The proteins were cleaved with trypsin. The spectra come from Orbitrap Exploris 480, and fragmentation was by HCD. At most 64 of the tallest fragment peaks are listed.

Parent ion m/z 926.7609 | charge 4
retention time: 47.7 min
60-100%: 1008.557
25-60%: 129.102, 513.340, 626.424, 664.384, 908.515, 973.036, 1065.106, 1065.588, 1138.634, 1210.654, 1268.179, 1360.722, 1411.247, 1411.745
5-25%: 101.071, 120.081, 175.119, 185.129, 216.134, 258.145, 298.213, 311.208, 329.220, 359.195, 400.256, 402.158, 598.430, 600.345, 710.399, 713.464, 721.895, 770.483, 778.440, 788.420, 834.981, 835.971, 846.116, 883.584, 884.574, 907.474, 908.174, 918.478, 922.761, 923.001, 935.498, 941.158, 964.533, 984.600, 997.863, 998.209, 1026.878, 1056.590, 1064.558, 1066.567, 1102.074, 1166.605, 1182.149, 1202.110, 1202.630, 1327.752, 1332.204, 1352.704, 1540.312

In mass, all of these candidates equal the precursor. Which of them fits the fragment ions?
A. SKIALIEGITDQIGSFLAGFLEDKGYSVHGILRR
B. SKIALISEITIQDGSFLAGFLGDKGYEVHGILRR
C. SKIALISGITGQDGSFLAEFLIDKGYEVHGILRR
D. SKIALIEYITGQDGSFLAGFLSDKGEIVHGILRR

C fits best. b and y ion matches: 8 for A, 16 for B, 33 for C and 8 for D.

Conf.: 0.99
Assignments: {"1008.56": "y17²⁺", "1411.75": "b15-NH3", "664.38": "y11²⁺", "973.04": "y16²⁺", "908.52": "y15²⁺", "1210.65": "y21²⁺", "1268.18": "y22²⁺", "1065.11": "y18²⁺", "626.42": "b6", "513.34": "b5", "1138.63": "y19²⁺", "1360.72": "y24²⁺", "1411.25": "y25²⁺", "778.44": "y13²⁺", "216.13": "b2", "834.98": "y14²⁺", "120.08": "Imm-F", "1026.88": "y28³⁺", "400.26": "b4", "941.16": "y25³⁺", "721.90": "y12²⁺", "1066.57": "b21-NH3²⁺", "329.22": "b3", "770.48": "b8", "1182.15": "y20²⁺", "175.12": "y1", "907.47": "y24³⁺", "713.46": "b7", "835.97": "b17-H2O²⁺", "600.35": "y10²⁺", "298.21": "internal IAL", "984.60": "b10", "359.20": "internal SGIT", "997.86": "y27³⁺", "311.21": "b3-H2O", "185.13": "internal IA", "1327.75": "y11", "964.53": "y16-NH3²⁺", "101.07": "Imm-Q", "1332.20": "y23²⁺", "1064.56": "y29³⁺", "598.43": "a6", "258.15": "internal ISG", "788.42": "b16²⁺", "710.40": "y18³⁺", "1056.59": "y18-NH3²⁺"}